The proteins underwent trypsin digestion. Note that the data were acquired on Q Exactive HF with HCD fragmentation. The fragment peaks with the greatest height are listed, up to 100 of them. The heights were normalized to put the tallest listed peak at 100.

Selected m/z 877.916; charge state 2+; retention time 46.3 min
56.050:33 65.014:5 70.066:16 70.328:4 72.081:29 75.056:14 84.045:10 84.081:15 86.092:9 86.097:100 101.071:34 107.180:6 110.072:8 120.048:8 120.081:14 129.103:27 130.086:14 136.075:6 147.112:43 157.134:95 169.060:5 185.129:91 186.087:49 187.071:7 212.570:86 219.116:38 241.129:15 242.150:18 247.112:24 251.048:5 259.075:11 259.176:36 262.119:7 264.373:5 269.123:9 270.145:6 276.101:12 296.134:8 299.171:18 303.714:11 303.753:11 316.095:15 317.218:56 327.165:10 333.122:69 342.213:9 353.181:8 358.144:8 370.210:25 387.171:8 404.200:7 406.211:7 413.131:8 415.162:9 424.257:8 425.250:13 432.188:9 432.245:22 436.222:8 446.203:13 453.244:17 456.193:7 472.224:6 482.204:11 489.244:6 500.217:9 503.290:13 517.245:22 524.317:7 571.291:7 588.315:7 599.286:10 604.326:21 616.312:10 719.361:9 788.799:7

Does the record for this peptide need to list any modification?
Yes, report oxidation on M5.

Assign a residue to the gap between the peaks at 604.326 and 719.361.
The match is aspartate (D): gap 115.035, residue mass 115.027.

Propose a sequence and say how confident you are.
ALGQM[Oxidation]VSGFEDTADGIK - 0.99

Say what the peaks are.
immonium V (72.081), immonium E-H2O (84.045), immonium K-NH3 (84.081), immonium L/I (86.097), immonium Q (101.071), immonium F (120.081), y1-H2O (129.103), y1-NH3 (130.086), y1 (147.112), a2 (157.134), b2 (185.129), internal GQ (186.087), internal AD (187.071), internal M[Oxidation]V-CO (219.116), b3 (242.150), internal M[Oxidation]V (247.112), internal QM[Oxidation] (276.101), internal LGQ (299.171), y3 (317.218), internal GQM[Oxidation] (333.122), a4 (342.213), b4-NH3 (353.181), b4 (370.210), internal GQM[Oxidation]V (432.188), y4 (432.245), b5-CH4SO (453.244), b5-NH3 (500.217), b5 (517.245), a6 (588.315), b6-NH3 (599.286), y6 (604.326), b6 (616.312), y7 (719.361)

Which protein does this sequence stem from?
NAD(FAD)-dependent dehydrogenase (FTRO_0010940, A0A3F3GW58), residues 207 to 223 (not unique: other genes encoding it, 1).

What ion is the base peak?
The peak at m/z 86.097 is immonium L/I: the immonium ion of leucine or isoleucine.

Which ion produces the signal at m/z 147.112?
For m/z 147.112, the assignment is y1: the last residue (K), charge 1+.